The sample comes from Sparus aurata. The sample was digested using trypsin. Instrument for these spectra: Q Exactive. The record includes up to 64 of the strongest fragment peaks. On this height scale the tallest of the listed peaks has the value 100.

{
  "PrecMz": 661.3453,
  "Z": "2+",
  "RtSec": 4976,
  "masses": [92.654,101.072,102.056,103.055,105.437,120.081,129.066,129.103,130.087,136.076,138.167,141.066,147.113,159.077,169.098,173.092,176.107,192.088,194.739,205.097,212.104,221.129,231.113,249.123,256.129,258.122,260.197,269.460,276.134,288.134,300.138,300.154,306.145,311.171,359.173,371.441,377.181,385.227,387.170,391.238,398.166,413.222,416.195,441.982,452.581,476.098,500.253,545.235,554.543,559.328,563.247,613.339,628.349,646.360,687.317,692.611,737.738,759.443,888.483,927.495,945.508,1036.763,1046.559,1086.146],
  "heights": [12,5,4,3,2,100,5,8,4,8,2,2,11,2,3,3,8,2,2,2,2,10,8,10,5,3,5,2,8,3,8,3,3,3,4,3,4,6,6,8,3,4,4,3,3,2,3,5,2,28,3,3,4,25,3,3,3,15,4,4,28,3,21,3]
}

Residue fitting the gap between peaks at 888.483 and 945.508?
The difference is 57.025, which corresponds to glycine (G), residue mass 57.021.

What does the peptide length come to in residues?
Its length is 13 residues.

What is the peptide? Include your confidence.
  GAFTGEISPAMIK (99%)

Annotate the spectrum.
immonium F 120.08
y5 559.33
y9 945.51
y6 646.36
y10 1046.56
y7 759.44
y1 147.11
int(FT) 249.12
int(FT-CO) 221.13
int(FT-H2O) 231.11
int(PAM) 300.14
y3 391.24
y1-H2O 129.10
b3 276.13
int(SPAM) 387.17
b6-H2O 545.24
a2 101.07
y2 260.20
int(SPA) 256.13
b2 129.07
b4-H2O 359.17
b4 377.18
b5-H2O 416.20
int(PAMI) 413.22
y1-NH3 130.09
y8 888.48
y6-H2O 628.35
immonium E 102.06
y9-H2O 927.50
b6 563.25
int(FTG) 306.15
int(PA) 169.10
int(GEI) 300.15
int(FTG-H2O) 288.13
b3-H2O 258.12
int(TG-H2O) 141.07
int(TG) 159.08

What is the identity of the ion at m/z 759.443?
The peak at m/z 759.443 is assigned to y7, which represents the last 7 residues (ISPAMIK), charge 1+.

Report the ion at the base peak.
That's immonium F at m/z 120.081, in other words the immonium ion of phenylalanine.

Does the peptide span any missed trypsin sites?
Zero missed sites.

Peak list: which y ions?
y1, y2, y3, y5, y6, y7, y8, y9 and y10.